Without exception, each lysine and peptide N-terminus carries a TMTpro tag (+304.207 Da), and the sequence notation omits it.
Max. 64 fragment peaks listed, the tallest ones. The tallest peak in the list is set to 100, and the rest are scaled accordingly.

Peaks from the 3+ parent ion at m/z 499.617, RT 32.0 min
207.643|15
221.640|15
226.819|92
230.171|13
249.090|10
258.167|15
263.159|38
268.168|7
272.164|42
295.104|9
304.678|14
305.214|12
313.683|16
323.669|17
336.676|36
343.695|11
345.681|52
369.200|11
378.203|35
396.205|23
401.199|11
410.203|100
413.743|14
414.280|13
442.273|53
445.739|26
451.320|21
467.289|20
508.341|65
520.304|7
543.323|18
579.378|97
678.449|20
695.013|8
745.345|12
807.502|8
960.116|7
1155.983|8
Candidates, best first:
1. HTM[+15.9949]EVAGK - 99%
Mods: oxidation on M3 | Calculated monoisotopic mass: 1495.8314 Da | Bonds covered: 7 of 7 | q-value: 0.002 | Protein match: Chromosome partition protein Smc (smc, Q6MNS9) | Residues: 1165-1172 | Measured neutral mass: 1495.829 Da
Interpreted peaks:
  221.64 b1++
  249.09 int TM[+15.9949]
  263.16 b2-H2O++
  272.16 b2++
  305.21 intact tag
  336.68 b3-H2O++
  345.68 b3++
  401.20 b4-H2O++
  410.20 b4++
  414.28 a1
  442.27 b1
  451.32 y1
  508.34 y2
  543.32 b2
  579.38 y3
  678.45 y4

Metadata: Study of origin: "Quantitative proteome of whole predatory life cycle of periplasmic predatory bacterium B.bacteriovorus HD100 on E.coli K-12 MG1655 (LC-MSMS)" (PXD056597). The sample is from Bdellovibrio bacteriovorus HD100. The sample: strain: HD100 and K-12 MG1655; material: cell pellet; genotype: wild type; medium: Ca/HEPES buffer. Digested with trypsin. Recorded on Orbitrap Fusion Lumos.